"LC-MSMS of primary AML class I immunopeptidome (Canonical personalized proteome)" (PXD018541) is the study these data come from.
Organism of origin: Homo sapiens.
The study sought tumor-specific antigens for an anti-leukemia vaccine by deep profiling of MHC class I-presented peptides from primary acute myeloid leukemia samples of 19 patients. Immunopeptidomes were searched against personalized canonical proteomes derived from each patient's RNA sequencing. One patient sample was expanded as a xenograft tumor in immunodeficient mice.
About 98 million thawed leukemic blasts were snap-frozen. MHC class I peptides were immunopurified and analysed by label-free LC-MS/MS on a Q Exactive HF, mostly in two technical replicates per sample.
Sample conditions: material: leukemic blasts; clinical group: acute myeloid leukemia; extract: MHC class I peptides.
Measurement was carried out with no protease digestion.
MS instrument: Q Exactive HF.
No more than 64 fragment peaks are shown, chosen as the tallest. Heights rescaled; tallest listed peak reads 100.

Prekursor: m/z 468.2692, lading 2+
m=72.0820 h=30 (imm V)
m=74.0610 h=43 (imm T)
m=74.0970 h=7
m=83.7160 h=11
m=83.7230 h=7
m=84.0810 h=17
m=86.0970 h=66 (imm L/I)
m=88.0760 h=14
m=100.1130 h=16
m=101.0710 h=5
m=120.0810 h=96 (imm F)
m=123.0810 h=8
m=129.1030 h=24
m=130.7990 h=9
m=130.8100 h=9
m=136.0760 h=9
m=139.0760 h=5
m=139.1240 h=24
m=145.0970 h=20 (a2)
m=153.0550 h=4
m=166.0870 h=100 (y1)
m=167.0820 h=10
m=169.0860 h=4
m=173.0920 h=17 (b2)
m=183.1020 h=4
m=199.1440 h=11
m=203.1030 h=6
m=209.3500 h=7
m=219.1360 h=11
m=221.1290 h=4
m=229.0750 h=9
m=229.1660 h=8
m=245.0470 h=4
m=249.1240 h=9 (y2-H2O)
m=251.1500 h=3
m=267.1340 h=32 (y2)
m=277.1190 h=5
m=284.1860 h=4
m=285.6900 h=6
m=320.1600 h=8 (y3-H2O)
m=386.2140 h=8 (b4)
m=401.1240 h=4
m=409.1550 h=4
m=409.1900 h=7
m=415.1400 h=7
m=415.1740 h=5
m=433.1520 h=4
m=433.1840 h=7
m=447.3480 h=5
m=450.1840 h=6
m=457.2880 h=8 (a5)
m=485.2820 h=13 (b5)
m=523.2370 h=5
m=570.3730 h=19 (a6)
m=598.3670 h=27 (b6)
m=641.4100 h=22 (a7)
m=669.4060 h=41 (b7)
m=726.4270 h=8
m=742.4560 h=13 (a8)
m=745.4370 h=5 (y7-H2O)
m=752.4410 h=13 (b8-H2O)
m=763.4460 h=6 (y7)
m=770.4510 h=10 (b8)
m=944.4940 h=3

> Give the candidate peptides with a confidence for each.
ATGRVIATF, 0.95